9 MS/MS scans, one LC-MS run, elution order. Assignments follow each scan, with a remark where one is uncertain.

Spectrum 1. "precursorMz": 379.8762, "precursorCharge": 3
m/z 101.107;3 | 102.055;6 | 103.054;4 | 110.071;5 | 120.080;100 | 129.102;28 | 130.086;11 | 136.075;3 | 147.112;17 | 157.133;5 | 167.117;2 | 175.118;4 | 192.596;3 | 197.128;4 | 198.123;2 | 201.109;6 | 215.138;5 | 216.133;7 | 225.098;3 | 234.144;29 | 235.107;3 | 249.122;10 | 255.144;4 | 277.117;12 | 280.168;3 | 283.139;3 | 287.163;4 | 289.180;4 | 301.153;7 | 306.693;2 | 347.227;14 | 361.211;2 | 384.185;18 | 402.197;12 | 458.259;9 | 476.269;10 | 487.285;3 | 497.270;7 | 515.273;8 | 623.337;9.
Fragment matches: 147.112 is y1, 234.144 is y2, 347.227 is y3, 476.269 is y4, 623.337 is y5, 402.197 is b4, 129.102 is y1-H2O, 130.086 is y1-NH3, 216.133 is y2-H2O, 458.259 is y4-H2O, 283.139 is b3-H2O, 384.185 is b4-H2O, 192.596 is b4-H2O^2, 497.270 is b5-H2O, 101.107 is a1, 197.128 is internal-TL-H2O, 215.138 is internal-TL, 249.122 is internal-FE-CO, 277.117 is internal-FE, 102.055 is immonium E, 120.080 is immonium F
Hits:
- KGDTLFELSK 0.99
Monoisotopic mass: 1136.6077 Da; Bonds covered: 6 of 9; Residues whose order the peaks leave open: K1-T4

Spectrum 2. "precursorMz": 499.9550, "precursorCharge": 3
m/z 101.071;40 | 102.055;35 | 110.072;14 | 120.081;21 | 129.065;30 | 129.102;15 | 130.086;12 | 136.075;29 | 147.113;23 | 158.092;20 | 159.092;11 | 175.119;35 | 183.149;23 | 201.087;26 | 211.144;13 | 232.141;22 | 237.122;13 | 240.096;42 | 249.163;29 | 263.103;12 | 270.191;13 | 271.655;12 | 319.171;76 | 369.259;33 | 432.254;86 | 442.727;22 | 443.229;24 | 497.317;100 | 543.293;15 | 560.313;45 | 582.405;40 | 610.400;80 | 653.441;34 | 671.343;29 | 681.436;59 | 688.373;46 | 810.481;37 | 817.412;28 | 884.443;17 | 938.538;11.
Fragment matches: 175.119 is y1, 232.141 is y2, 319.171 is y3, 432.254 is y4, 560.313 is y5, 688.373 is y6, 817.412 is y7, 270.191 is b2, 369.259 is b3, 497.317 is b4, 249.163 is b4^2, 610.400 is b5, 681.436 is b6, 810.481 is b7, 938.538 is b8, 158.092 is y1-NH3, 271.655 is y5-H2O^2, 671.343 is y6-NH3, 582.405 is a5, 653.441 is a6, 201.087 is internal-AE, 101.071 is immonium Q, 102.055 is immonium E
Hits:
- RLVQLAEQQLSGR 0.99
Monoisotopic mass: 1496.8423 Da; Bonds covered: 11 of 12; Residues whose order the peaks leave open: R1-L2

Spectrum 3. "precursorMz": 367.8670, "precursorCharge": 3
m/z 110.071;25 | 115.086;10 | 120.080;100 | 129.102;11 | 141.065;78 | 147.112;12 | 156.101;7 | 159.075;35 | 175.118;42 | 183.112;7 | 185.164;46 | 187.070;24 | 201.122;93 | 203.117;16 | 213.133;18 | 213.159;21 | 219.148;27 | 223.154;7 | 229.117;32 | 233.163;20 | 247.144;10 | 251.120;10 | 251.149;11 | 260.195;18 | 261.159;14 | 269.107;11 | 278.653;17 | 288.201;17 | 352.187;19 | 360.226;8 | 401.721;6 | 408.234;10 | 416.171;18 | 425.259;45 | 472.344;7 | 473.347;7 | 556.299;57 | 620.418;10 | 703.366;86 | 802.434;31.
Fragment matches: 175.118 is y1, 288.201 is y2, 425.259 is y3, 213.133 is y3^2, 556.299 is y4, 278.653 is y4^2, 703.366 is y5, 352.187 is y5^2, 802.434 is y6, 401.721 is y6^2, 187.070 is b2, 408.234 is y3-NH3, 159.075 is a2, 185.164 is internal-IV-CO, 201.122 is internal-DI-CO, 213.159 is internal-IV, 219.148 is internal-VF-CO, 223.154 is internal-HL-CO, 229.117 is internal-DI, 247.144 is internal-VF, 251.149 is internal-HL, 269.107 is internal-MH, 360.226 is internal-IVF, 416.171 is internal-FMH, 110.071 is immonium H, 120.080 is immonium F
Hits:
- ADIVFMHLR 0.99
Monoisotopic mass: 1100.5801 Da; Bonds covered: 7 of 8; Residues whose order the peaks leave open: A1-D2

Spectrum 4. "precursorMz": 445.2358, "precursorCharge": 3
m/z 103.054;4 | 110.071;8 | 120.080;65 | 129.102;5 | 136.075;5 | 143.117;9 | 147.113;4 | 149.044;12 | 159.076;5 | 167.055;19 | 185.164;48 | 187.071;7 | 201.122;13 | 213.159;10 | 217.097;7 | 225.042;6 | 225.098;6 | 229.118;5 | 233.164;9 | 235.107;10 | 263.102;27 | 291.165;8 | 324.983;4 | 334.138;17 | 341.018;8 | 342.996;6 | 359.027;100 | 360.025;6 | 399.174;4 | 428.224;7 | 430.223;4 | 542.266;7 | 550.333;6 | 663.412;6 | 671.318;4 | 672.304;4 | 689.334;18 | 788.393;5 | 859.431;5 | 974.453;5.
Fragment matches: 147.113 is y1, 291.165 is y3, 428.224 is y4, 542.266 is y5, 689.334 is y6, 788.393 is y7, 859.431 is y8, 430.223 is y8^2, 974.453 is y9, 213.159 is b2, 129.102 is y1-H2O, 671.318 is y6-H2O, 672.304 is y6-NH3, 185.164 is a2, 334.138 is internal-FDA, 399.174 is internal-FNH, 110.071 is immonium H, 120.080 is immonium F
Hits:
- VLFDAVFNHSGK 0.99
Monoisotopic mass: 1332.6826 Da; Bonds covered: 9 of 11; Residues whose order the peaks leave open: V1-L2, S10-G11

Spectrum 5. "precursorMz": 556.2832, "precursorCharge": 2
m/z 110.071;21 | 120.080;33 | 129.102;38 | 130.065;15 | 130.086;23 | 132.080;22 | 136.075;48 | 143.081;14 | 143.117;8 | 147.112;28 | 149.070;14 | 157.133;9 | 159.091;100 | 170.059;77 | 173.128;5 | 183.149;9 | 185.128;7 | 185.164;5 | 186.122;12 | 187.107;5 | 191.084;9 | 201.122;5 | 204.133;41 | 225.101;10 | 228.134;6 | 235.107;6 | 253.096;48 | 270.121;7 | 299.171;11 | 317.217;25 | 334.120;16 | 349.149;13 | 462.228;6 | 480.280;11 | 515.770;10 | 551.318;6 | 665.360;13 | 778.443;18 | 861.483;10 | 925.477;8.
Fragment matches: 147.112 is y1, 204.133 is y2, 317.217 is y3, 480.280 is y4, 551.318 is y5, 665.360 is y6, 778.443 is y7, 925.477 is y8, 334.120 is b2, 129.102 is y1-H2O, 130.086 is y1-NH3, 186.122 is y2-H2O, 187.107 is y2-NH3, 861.483 is y8-CH4SO, 270.121 is b2-CH4SO, 228.134 is internal-LN, 235.107 is internal-AY, 299.171 is internal-LNA, 349.149 is internal-NAY, 136.075 is immonium Y, 159.091 is immonium W
Hits:
- WM[+15.9949]LNAYLGK 0.99
Monoisotopic mass: 1110.5532 Da; Bonds covered: 8 of 8; Residues whose order the peaks leave open: none

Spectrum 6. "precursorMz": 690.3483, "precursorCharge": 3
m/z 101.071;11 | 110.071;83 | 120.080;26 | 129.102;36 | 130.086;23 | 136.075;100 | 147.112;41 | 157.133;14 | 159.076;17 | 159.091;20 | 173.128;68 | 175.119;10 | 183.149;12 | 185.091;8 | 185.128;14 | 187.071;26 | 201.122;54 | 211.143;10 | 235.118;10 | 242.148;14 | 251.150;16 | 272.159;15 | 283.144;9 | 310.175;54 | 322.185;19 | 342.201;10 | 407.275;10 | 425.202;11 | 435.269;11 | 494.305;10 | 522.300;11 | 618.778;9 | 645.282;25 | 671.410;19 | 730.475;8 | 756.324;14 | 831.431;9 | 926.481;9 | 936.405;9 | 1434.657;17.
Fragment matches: 147.112 is y1, 310.175 is y2, 425.202 is y3, 645.282 is y5, 936.405 is y7, 1434.657 is y12, 201.122 is b2, 129.102 is y1-H2O, 130.086 is y1-NH3, 756.324 is y6-NH3, 173.128 is a2, 157.133 is internal-LA-CO, 183.149 is internal-PL-CO, 185.128 is internal-LA, 211.143 is internal-PL, 235.118 is internal-HP, 251.150 is internal-LH, 272.159 is internal-SLA, 322.185 is internal-ALH, 435.269 is internal-LALH, 101.071 is immonium Q, 110.071 is immonium H, 136.075 is immonium Y
Hits:
- LSLALHPLNSSYQGYDYK 0.90
Monoisotopic mass: 2068.0266 Da; Bonds covered: 7 of 17; Residues whose order the peaks leave open: L1-S2, L3-H6, P7-S11, Y12-Q13, G14-Y15

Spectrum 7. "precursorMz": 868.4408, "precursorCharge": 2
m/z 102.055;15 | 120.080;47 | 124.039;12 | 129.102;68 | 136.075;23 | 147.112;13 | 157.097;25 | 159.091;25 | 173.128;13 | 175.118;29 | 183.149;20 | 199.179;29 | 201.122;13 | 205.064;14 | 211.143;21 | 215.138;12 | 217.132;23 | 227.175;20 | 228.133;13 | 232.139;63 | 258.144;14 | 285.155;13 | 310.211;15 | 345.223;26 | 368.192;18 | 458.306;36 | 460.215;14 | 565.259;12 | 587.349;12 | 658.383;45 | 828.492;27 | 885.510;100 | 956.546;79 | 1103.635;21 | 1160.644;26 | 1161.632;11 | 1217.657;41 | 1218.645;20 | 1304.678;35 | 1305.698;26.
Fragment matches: 175.118 is y1, 232.139 is y2, 345.223 is y3, 458.306 is y4, 587.349 is y5, 658.383 is y6, 828.492 is y8, 885.510 is y9, 956.546 is y10, 1160.644 is y12, 1217.657 is y13, 1304.678 is y14, 157.097 is b2, 228.133 is b3, 285.155 is b4, 368.192 is b5-CH4SO, 129.102 is a2, 199.179 is internal-LL-CO, 205.064 is internal-GM[+15.9949], 227.175 is internal-LL, 102.055 is immonium E, 120.080 is immonium F
Hits:
- GVAGM[+15.9949]SGGFAGGIAELLGR 0.99
Monoisotopic mass: 1734.8723 Da; Bonds covered: 15 of 18; Residues whose order the peaks leave open: G1-V2, G8-F9, G12-I13

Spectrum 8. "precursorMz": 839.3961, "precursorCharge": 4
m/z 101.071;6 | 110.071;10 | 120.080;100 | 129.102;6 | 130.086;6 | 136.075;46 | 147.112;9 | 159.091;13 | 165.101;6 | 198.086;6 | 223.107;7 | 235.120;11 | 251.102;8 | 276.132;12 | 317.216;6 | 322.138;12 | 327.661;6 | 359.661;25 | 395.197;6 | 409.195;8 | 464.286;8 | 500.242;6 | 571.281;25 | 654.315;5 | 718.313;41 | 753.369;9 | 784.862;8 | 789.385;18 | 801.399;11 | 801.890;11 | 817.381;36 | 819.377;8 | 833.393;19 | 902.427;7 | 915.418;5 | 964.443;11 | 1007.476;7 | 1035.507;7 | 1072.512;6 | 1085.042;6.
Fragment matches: 147.112 is y1, 317.216 is y3, 464.286 is y4, 784.862 is y13^2, 833.393 is y14^2, 500.242 is b4, 571.281 is b5, 718.313 is b6, 359.661 is b6^2, 817.381 is b7, 409.195 is b7^2, 964.443 is b8, 129.102 is y1-H2O, 130.086 is y1-NH3, 654.315 is b6-CH4SO, 789.385 is a7, 223.107 is internal-SY-CO, 251.102 is internal-SY, 276.132 is internal-FQ, 322.138 is internal-SYA, 101.071 is immonium Q, 110.071 is immonium H, 120.080 is immonium F, 136.075 is immonium Y
Hits:
- DRDIAM[+15.9949]VFQSYALYPHMNVYQNM[+15.9949]AFGLK 0.55
- DRDIAM[+15.9949]VFQSYALYPHM[+15.9949]NVYQNMAFGLK 0.35
Too few site-determining ions to place the modification firmly.

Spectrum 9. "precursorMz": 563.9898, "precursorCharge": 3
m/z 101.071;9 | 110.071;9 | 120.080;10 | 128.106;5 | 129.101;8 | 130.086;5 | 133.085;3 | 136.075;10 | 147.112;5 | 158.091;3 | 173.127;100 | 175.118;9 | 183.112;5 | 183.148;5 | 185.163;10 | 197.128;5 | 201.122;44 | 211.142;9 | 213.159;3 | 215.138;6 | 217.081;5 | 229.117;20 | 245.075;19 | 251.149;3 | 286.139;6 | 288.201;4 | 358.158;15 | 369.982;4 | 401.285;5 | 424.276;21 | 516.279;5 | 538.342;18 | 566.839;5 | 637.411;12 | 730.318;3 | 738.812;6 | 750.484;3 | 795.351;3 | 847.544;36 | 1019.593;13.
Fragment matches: 175.118 is y1, 288.201 is y2, 401.285 is y3, 538.342 is y4, 637.411 is y5, 847.544 is y7, 424.276 is y7^2, 1019.593 is y9, 566.839 is y10^2, 201.122 is b2, 158.091 is y1-NH3, 183.112 is b2-H2O, 173.127 is a2, 183.148 is internal-PL-CO, 185.163 is internal-VI-CO, 211.142 is internal-PL, 213.159 is internal-VI, 217.081 is internal-DE-CO, 229.117 is internal-ID, 245.075 is internal-DE, 251.149 is internal-HL, 286.139 is internal-IGD, 358.158 is internal-IDE, 110.071 is immonium H
Hits:
- TVIDEIGDPLVHLLR 0.99
Monoisotopic mass: 1688.9461 Da; Bonds covered: 9 of 14; Residues whose order the peaks leave open: T1-V2, I3-E5, G7-D8, P9-L10

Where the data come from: Protease for the digest: trypsin. Run on Q Exactive, fragmented with HCD.